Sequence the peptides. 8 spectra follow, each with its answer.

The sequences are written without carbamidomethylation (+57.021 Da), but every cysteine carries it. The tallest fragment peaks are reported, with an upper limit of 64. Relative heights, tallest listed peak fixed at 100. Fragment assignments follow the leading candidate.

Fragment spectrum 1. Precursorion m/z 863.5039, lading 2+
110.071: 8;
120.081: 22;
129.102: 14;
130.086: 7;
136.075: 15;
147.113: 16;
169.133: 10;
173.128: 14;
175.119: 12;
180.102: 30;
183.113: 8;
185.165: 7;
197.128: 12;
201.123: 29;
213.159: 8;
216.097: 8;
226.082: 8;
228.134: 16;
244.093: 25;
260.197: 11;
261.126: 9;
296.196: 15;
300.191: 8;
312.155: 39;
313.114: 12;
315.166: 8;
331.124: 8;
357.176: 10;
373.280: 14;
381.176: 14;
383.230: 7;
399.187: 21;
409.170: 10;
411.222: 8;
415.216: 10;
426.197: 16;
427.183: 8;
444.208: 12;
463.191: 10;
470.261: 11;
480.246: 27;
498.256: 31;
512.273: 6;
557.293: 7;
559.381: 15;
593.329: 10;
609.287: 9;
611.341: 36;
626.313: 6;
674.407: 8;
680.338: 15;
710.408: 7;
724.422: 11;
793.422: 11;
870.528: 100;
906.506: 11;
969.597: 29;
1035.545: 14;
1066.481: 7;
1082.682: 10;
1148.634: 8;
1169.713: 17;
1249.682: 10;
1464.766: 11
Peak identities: [(147.113, "y1 +K"), (260.197, "y2 +L"), (373.280, "y3 +I"), (559.381, "y5 +SV"), (674.407, "y6 +D"), (870.528, "y8 +PV"), (969.597, "y9 +V"), (1082.682, "y10 +L"), (1169.713, "y11 +S"), (201.123, "b2 +LS"), (557.293, "b5 +LNE"), (129.102, "y1-H2O"), (130.086, "y1-NH3"), (183.113, "b2-H2O"), (296.196, "b3-H2O"), (411.222, "b4-NH3"), (626.313, "b6-H2O"), (173.128, "a2"), (300.191, "int SLV"), (312.155, "int PVD"), (313.114, "int NES-H2O"), (315.166, "int SLN"), (331.124, "int NES"), (357.176, "int LNE"), (399.187, "int PVDS"), (415.216, "int DSVI"), (444.208, "int SLNE"), (498.256, "int PVDSV"), (611.341, "int PVDSVI")]
Candidate sequences:
  LSLNESLVPVDSVILK, probability 99%
Modified residues: none
Molecular formula: C78H136N18O25

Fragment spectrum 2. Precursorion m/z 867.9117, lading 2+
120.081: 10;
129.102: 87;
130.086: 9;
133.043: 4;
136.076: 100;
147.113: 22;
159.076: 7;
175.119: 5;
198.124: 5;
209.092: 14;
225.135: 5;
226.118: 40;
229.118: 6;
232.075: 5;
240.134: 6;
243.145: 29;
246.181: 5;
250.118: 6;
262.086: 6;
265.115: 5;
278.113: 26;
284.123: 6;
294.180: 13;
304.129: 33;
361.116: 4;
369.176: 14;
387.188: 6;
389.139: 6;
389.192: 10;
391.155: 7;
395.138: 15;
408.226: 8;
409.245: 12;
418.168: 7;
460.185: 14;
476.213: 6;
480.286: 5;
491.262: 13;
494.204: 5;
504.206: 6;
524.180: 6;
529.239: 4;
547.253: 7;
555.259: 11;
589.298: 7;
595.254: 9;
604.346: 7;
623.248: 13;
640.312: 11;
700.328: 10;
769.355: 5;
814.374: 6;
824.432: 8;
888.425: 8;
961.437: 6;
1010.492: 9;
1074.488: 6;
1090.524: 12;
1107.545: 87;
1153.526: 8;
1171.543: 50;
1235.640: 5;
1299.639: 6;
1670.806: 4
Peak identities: [(147.113, "y1 +K"), (294.180, "y2 +F"), (408.226, "y3 +N"), (555.259, "y4 +M[+15.9949]"), (888.425, "y7 +GYL"), (1074.488, "y9 +GE"), (1171.543, "y10 +P"), (1299.639, "y11 +K"), (159.076, "b2 +GT"), (129.102, "y1-H2O"), (130.086, "y1-NH3"), (491.262, "y4-CH4SO"), (604.346, "y5-CH4SO"), (814.374, "y6-NH3"), (824.432, "y7-CH4SO"), (1010.492, "y9-CH4SO"), (529.239, "y9-NH3 2+"), (1107.545, "y10-CH4SO"), (1153.526, "y10-H2O"), (1235.640, "y11-CH4SO"), (304.129, "b3-H2O"), (418.168, "b4-H2O"), (547.253, "b5-NH3"), (284.123, "int PGE"), (504.206, "int PGEGY"), (120.081, "imm F"), (136.076, "imm Y")]
Candidate sequences:
  GTYNKPGEGYLM[+15.9949]NFK, probability 99%
Modified residues: oxidation on M12
Molecular formula: C78H115N19O24S

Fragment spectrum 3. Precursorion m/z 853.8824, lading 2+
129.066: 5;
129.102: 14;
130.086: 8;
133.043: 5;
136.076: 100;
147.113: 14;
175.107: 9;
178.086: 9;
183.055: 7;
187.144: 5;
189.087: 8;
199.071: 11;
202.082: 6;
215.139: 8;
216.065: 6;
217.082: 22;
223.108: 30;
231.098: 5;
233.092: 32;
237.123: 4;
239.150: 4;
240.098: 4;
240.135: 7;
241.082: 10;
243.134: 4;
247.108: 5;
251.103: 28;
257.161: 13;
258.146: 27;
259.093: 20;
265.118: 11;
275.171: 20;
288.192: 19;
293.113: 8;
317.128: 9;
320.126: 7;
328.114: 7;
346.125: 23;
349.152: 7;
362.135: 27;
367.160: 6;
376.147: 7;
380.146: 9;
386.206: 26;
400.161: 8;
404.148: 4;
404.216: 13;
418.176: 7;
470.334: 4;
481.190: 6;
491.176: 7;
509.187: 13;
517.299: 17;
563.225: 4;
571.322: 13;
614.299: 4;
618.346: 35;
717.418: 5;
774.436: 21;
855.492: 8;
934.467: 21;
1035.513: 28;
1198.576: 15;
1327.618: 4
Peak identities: [(147.113, "y1 +K"), (275.171, "y2 +Q"), (404.216, "y3 +E"), (517.299, "y4 +L"), (618.346, "y5 +T"), (717.418, "y6 +V"), (774.436, "y7 +G"), (934.467, "y8 +C"), (1035.513, "y9 +T"), (1198.576, "y10 +Y"), (1327.618, "y11 +E"), (251.103, "b2 +YS"), (380.146, "b3 +E"), (509.187, "b4 +E"), (129.102, "y1-H2O"), (130.086, "y1-NH3"), (257.161, "y2-H2O"), (258.146, "y2-NH3"), (386.206, "y3-H2O"), (233.092, "b2-H2O"), (362.135, "b3-H2O"), (491.176, "b4-H2O"), (223.108, "a2"), (481.190, "a4"), (187.144, "int TL-CO"), (189.087, "int SE-CO"), (199.071, "int SE-H2O"), (215.139, "int TL"), (217.082, "int SE"), (231.098, "int EE-CO"), (237.123, "int YT-CO"), (241.082, "int EE-H2O"), (243.134, "int LE"), (247.108, "int YT-H2O"), (259.093, "int EE"), (265.118, "int YT"), (293.113, "int EY"), (317.128, "int CGV"), (328.114, "int SEE-H2O"), (346.125, "int SEE"), (418.176, "int TCGV"), (133.043, "imm C(cam)"), (136.076, "imm Y")]
Candidate sequences:
  YSEEYTCGVTLEQK, probability 99%
Modified residues: only the fixed ones
Molecular formula: C73H111N17O28S

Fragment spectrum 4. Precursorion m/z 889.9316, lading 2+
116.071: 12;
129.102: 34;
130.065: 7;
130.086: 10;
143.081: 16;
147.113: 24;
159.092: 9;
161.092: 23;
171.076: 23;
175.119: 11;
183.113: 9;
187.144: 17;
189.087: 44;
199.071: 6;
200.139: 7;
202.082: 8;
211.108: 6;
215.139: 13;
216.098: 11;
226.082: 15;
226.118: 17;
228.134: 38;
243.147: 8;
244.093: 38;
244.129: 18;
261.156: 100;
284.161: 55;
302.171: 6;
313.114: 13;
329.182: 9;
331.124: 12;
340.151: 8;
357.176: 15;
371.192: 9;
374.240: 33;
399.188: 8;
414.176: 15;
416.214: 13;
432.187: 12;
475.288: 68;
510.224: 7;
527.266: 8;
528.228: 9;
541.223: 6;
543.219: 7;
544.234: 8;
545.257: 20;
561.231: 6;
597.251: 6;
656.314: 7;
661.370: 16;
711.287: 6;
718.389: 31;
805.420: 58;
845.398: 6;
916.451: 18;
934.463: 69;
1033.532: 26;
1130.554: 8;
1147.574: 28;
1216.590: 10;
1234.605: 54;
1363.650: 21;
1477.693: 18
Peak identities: [(147.113, "y1 +K"), (261.156, "y2 +N"), (374.240, "y3 +I"), (475.288, "y4 +T"), (661.370, "y5 +W"), (718.389, "y6 +G"), (805.420, "y7 +S"), (934.463, "y8 +E"), (1033.532, "y9 +V"), (1147.574, "y10 +N"), (1234.605, "y11 +S"), (1363.650, "y12 +E"), (1477.693, "y13 +N"), (189.087, "b2 +ST"), (302.171, "b3 +L"), (416.214, "b4 +N"), (545.257, "b5 +E"), (845.398, "b8 +SNV"), (129.102, "y1-H2O"), (130.086, "y1-NH3"), (243.147, "y2-H2O"), (244.129, "y2-NH3"), (916.451, "y8-H2O"), (1130.554, "y10-NH3"), (1216.590, "y11-H2O"), (171.076, "b2-H2O"), (284.161, "b3-H2O"), (399.188, "b4-NH3"), (528.228, "b5-NH3"), (161.092, "a2"), (187.144, "int TL-CO"), (200.139, "int LN-CO"), (202.082, "int SN"), (215.139, "int TL"), (216.098, "int NE-CO"), (226.082, "int NE-H2O"), (228.134, "int LN"), (244.093, "int NE"), (313.114, "int NES-H2O"), (329.182, "int TLN"), (331.124, "int NES"), (357.176, "int LNE"), (432.187, "int SGWT"), (159.092, "imm W")]
Candidate sequences:
  STLNESNVESGWTINK, probability 99%
Modified residues: none
Molecular formula: C75H119N21O29

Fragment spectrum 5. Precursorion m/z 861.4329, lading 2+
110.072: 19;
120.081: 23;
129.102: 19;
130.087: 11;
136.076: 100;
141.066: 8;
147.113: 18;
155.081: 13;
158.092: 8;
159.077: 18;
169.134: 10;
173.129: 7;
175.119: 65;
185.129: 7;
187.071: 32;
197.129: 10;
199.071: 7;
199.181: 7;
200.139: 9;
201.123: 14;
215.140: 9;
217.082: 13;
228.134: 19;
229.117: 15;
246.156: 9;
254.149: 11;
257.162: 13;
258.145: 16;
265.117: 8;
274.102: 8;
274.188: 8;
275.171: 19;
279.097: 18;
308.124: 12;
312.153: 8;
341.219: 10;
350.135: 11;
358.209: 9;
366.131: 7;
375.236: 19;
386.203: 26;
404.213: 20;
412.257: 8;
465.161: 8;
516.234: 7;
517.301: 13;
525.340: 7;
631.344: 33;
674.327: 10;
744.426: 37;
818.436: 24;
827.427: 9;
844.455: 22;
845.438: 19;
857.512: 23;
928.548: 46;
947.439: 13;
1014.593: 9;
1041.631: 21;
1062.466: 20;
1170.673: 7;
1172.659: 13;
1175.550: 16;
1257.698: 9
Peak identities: [(147.113, "y1 +K"), (275.171, "y2 +Q"), (404.213, "y3 +E"), (517.301, "y4 +I"), (631.344, "y5 +N"), (744.426, "y6 +L"), (857.512, "y7 +I"), (928.548, "y8 +A"), (1041.631, "y9 +I"), (1170.673, "y10 +E"), (1257.698, "y11 +S"), (187.071, "b2 +GE"), (350.135, "b3 +Y"), (465.161, "b4 +D"), (129.102, "y1-H2O"), (130.087, "y1-NH3"), (257.162, "y2-H2O"), (258.145, "y2-NH3"), (386.203, "y3-H2O"), (159.077, "a2"), (185.129, "int IA"), (199.071, "int SE-H2O"), (200.139, "int LN-CO"), (217.082, "int SE"), (228.134, "int LN"), (279.097, "int YD"), (341.219, "int ILN"), (366.131, "int YDS"), (412.257, "int AILN"), (136.076, "imm Y")]
Candidate sequences:
  GEYDSEIAILNIEQK, probability 99%
Modified residues: none
Molecular formula: C75H120N18O28

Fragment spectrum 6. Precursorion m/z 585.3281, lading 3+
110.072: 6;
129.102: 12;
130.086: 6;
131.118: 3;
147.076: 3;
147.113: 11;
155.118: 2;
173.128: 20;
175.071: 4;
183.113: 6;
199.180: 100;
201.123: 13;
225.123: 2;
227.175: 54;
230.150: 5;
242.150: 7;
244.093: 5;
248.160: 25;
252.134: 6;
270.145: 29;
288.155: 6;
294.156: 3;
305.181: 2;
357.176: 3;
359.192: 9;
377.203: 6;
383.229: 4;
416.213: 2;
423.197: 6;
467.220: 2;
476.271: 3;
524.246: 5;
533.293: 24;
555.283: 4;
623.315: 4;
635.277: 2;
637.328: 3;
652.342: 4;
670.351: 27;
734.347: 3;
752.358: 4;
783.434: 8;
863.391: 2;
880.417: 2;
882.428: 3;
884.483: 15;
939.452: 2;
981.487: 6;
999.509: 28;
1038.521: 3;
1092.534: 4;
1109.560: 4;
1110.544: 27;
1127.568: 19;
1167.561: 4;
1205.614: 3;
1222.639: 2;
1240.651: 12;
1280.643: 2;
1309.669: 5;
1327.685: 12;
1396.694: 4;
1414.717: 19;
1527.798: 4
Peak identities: [(147.113, "y1 +K"), (248.160, "y2 +T"), (377.203, "y3 +E"), (476.271, "y4 +V"), (533.293, "y5 +G"), (670.351, "y6 +H"), (783.434, "y7 +L"), (884.483, "y8 +T"), (999.509, "y9 +D"), (1127.568, "y10 +Q"), (1240.651, "y11 +L"), (1327.685, "y12 +S"), (1414.717, "y13 +S"), (1527.798, "y14 +I"), (227.175, "b2 +IL"), (129.102, "y1-H2O"), (130.086, "y1-NH3"), (230.150, "y2-H2O"), (359.192, "y3-H2O"), (652.342, "y6-H2O"), (1109.560, "y10-H2O"), (1110.544, "y10-NH3"), (555.283, "y10-H2O 2+"), (1222.639, "y11-H2O"), (1309.669, "y12-H2O"), (1396.694, "y13-H2O"), (199.180, "a2"), (147.076, "int SS-CO"), (173.128, "int IS-CO"), (175.071, "int SS"), (183.113, "int IS-H2O"), (201.123, "int IS"), (242.150, "int LQ"), (244.093, "int QD"), (270.145, "int ISS-H2O"), (288.155, "int ISS"), (294.156, "int HGV"), (357.176, "int LQD"), (416.213, "int SSLQ"), (423.197, "int HGVE"), (110.072, "imm H")]
Candidate sequences:
  ILISSLQDTLHGVETK, probability 99%
Modified residues: none
Molecular formula: C77H132N20O26

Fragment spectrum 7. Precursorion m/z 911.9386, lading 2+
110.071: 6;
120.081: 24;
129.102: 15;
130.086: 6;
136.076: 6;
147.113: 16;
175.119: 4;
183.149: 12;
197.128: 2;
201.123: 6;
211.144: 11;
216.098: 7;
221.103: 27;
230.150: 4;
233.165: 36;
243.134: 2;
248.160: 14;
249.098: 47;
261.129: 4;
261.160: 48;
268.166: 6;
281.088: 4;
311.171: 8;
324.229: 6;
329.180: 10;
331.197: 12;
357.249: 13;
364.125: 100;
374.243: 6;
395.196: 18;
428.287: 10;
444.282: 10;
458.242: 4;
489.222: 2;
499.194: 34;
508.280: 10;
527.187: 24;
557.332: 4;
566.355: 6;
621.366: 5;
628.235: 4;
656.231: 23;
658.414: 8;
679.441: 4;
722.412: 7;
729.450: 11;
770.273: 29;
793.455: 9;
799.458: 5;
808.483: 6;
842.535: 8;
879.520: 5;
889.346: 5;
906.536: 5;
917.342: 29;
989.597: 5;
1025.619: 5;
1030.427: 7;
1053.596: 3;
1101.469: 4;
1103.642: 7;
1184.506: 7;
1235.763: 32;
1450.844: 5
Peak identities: [(147.113, "y1 +K"), (248.160, "y2 +T"), (395.196, "y3 +M[+15.9949]"), (508.280, "y4 +L"), (621.366, "y5 +L"), (722.412, "y6 +T"), (793.455, "y7 +A"), (906.536, "y8 +L"), (1053.596, "y9 +F"), (249.098, "b2 +[-17.0265]-QH"), (364.125, "b3 +D"), (527.187, "b4 +Y"), (656.231, "b5 +E"), (770.273, "b6 +N"), (917.342, "b7 +F"), (1030.427, "b8 +L"), (1101.469, "b9 +A"), (129.102, "y1-H2O"), (130.086, "y1-NH3"), (230.150, "y2-H2O"), (331.197, "y3-CH4SO"), (444.282, "y4-CH4SO"), (658.414, "y6-CH4SO"), (729.450, "y7-CH4SO"), (842.535, "y8-CH4SO"), (989.597, "y9-CH4SO"), (1103.642, "y10-CH4SO"), (1184.506, "b10-H2O"), (221.103, "a2"), (499.194, "a4"), (628.235, "a5"), (889.346, "a7"), (233.165, "int FL-CO"), (261.129, "int LM[+15.9949]"), (261.160, "int FL"), (110.071, "imm H"), (120.081, "imm F"), (136.076, "imm Y")]
Candidate sequences:
  [-17.0265]-QHDYENFLATLLM[+15.9949]TK, probability 99%
Modified residues: cyclisation to pyroglutamate on the N-terminus and oxidation on M13
Molecular formula: C82H123N19O26S

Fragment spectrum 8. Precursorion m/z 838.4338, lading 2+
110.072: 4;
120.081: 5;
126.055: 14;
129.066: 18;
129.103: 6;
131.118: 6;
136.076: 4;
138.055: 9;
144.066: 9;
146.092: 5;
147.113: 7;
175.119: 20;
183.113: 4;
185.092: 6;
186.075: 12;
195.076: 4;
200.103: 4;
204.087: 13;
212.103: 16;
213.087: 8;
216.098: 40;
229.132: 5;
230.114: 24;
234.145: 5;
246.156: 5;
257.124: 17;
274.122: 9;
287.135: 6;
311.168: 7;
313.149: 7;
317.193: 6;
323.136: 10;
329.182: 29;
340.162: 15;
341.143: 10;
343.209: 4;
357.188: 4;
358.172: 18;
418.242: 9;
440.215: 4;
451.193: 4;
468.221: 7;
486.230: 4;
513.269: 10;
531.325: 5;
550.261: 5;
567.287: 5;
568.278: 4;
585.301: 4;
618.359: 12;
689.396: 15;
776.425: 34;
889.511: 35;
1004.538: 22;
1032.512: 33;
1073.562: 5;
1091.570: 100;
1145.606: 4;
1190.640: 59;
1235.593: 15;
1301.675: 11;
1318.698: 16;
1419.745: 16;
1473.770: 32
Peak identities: [(175.119, "y1 +R"), (246.156, "y2 +A"), (317.193, "y3 +A"), (418.242, "y4 +T"), (531.325, "y5 +L"), (618.359, "y6 +S"), (689.396, "y7 +A"), (776.425, "y8 +S"), (889.511, "y9 +L"), (1004.538, "y10 +D"), (1091.570, "y11 +S"), (1190.640, "y12 +V"), (1318.698, "y13 +Q"), (1419.745, "y14 +T"), (129.066, "b2 +GA"), (257.124, "b3 +Q"), (358.172, "b4 +T"), (486.230, "b5 +Q"), (585.301, "b6 +V"), (1073.562, "y11-H2O"), (1301.675, "y13-NH3"), (340.162, "b4-H2O"), (341.143, "b4-NH3"), (468.221, "b5-H2O"), (567.287, "b6-H2O"), (568.278, "b6-NH3"), (229.132, "a3"), (200.103, "int AQ"), (212.103, "int QT-H2O"), (230.114, "int QT"), (329.182, "int TQV")]
Candidate sequences:
  GAQTQVSDLSASLTAAR, probability 99%
Modified residues: none
Molecular formula: C68H118N22O27

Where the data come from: Species in the dataset: Spodoptera frugiperda and Trichoplusia ni. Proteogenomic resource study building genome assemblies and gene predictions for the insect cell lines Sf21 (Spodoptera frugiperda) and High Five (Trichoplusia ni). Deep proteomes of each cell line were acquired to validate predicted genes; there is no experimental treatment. Enzymatic digestion was performed using trypsin. These are deconvoluted peaks, so an ion of higher charge, the precursor included, can appear at its 1+ m/z.